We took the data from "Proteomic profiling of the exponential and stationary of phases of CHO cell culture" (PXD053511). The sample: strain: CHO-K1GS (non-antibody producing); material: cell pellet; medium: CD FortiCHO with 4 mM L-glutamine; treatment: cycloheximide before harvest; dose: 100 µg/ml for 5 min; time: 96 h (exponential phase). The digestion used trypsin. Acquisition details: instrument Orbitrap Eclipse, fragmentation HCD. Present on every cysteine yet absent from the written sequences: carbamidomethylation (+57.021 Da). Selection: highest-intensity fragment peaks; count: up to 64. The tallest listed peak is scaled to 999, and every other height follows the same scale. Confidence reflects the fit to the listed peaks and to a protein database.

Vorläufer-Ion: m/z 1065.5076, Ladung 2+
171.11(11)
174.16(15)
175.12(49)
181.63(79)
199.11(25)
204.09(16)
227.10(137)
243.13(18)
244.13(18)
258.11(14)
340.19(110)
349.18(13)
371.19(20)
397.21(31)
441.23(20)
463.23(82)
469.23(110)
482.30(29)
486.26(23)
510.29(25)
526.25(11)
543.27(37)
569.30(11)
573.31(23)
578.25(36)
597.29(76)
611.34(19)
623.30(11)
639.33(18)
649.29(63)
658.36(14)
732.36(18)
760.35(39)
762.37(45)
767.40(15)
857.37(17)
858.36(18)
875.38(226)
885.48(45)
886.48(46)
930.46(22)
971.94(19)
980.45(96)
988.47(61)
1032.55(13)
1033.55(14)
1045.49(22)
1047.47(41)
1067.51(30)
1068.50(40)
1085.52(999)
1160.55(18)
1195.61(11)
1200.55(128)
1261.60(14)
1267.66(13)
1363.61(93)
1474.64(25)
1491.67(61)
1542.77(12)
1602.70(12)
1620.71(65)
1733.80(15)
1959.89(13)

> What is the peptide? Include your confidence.
GIPELEQYDPPELADNSSR, 99%

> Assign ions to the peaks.
171.11,b2
175.12,y1
199.11,PE-CO internal
227.10,PE internal
243.13,EL internal
258.11,EQ internal
340.19,IPE internal
349.18,y3
371.19,LEQ internal
397.21,b4
463.23,y4
469.23,PELE internal
482.30,a5
510.29,b5
526.25,PELAD internal
543.27,y10^2
578.25,y5
597.29,PELEQ internal
611.34,a6
623.30,PPELAD internal
639.33,b6
649.29,y6
760.35,PELEQY internal
762.37,y7
767.40,b7
930.46,b8
971.94,y17-NH3^2
980.45,y17^2
988.47,y9
1045.49,b9
1067.51,y10-H2O
1068.50,y10-NH3
1085.52,y10
1200.55,y11
1363.61,y12
1474.64,y13-NH3
1491.67,y13
1602.70,y14-H2O
1620.71,y14
1733.80,y15
1959.89,y17